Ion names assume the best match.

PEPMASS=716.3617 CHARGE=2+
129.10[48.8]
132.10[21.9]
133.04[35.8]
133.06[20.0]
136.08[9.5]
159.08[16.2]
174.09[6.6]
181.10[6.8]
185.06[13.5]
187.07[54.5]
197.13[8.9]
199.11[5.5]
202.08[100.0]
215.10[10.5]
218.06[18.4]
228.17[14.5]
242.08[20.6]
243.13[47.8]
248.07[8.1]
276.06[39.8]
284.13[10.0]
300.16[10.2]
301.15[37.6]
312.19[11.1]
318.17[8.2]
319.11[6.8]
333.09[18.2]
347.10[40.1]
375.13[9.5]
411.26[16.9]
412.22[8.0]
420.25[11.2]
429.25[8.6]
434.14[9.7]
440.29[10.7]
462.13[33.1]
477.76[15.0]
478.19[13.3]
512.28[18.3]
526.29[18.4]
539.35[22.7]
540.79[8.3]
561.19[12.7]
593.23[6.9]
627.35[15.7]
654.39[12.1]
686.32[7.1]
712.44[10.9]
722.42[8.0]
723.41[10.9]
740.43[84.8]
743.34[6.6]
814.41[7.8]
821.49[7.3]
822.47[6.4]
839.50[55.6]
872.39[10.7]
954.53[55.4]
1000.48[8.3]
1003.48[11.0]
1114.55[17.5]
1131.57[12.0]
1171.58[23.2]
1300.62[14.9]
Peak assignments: 132.10 (y1 +L), 318.17 (y3 +GE), 478.19 (y4 +C(+57.02)), 593.23 (y5 +D), 1003.48 (y9), 1131.57 (y10 +K), 202.08 (b2 +SN), 301.15 (b3 +V), 429.25 (b4 +K), 627.35 (b6 +PT), 740.43 (b7 +I), 839.50 (b8 +V), 420.25 (b8 2+), 954.53 (b9 +D), 477.76 (b9 2+), 1114.55 (b10 +C(+57.02)), 1171.58 (b11 +G), 1300.62 (b12 +E), 243.13 (y2-H2O), 300.16 (y3-H2O), 185.06 (b2-NH3), 284.13 (b3-NH3), 412.22 (b4-NH3), 722.42 (b7-H2O), 723.41 (b7-NH3), 821.49 (b8-H2O), 822.47 (b8-NH3), 174.09 (a2), 712.44 (a7), 159.08 (GE-CO internal), 181.10 (PT-H2O internal), 187.07 (GE internal), 199.11 (PT internal), 215.10 (VD internal), 218.06 (C(+57.02)G internal), 228.17 (VK internal), 248.07 (DC(+57.02)-CO internal), 276.06 (DC(+57.02) internal), 312.19 (PTI internal), 333.09 (DC(+57.02)G internal), 347.10 (C(+57.02)GE internal), 375.13 (VDC(+57.02) internal), 411.26 (PTIV internal), 440.29 (KPTI internal), 462.13 (DC(+57.02)GE internal), 526.29 (PTIVD internal), 133.04 (imm. C(cam))
Suggested sequence: SNVKPTIVDC(+57.02)GEL [very strong, 99%]
PTMs: carbamidomethylation on C10
Calculated mass: 1430.7075 Da
Intensity explained: 81%
Backbone bonds with an ion: 10 of 12
Species: Aspergillus oryzae

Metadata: The study covers Lathyrus oleraceus and Aspergillus oryzae RIB40. Experimental condition: material: aqueous extract of colonized pea; time: 7 days; medium: whole yellow pea (solid-state fermentation). Cleavage enzyme: trypsin. MS/MS acquired on Orbitrap Exploris 480.